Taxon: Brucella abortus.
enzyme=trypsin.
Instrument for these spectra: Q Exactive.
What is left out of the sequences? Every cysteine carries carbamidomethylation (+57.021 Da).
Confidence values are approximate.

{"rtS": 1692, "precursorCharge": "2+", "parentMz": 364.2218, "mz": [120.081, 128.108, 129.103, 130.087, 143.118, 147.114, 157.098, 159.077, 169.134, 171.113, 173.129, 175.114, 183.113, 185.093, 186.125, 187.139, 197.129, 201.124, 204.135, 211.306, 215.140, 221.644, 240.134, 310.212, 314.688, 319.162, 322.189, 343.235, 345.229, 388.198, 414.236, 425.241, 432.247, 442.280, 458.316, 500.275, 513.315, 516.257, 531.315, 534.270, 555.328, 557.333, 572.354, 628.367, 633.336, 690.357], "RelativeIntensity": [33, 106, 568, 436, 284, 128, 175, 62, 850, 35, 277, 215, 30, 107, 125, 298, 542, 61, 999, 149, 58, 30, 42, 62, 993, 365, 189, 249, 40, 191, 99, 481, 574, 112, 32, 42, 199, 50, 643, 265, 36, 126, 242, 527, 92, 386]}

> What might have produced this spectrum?
VPVLDGK (99%)

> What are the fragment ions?
y1 147.114 | y2 204.135 | y3 319.162 | y4 432.247 | y5 531.315 | y6 628.367 | y6^2+ 314.688 | b2 197.129 | y1-H2O 129.103 | y1-NH3 130.087 | y2-H2O 186.125 | y4-H2O 414.236 | a2 169.134 | internal PVL 310.212 | internal PVLD 425.241

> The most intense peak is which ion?
That peak, m/z 204.135, is y2: the last 2 residues (GK), charge 1+.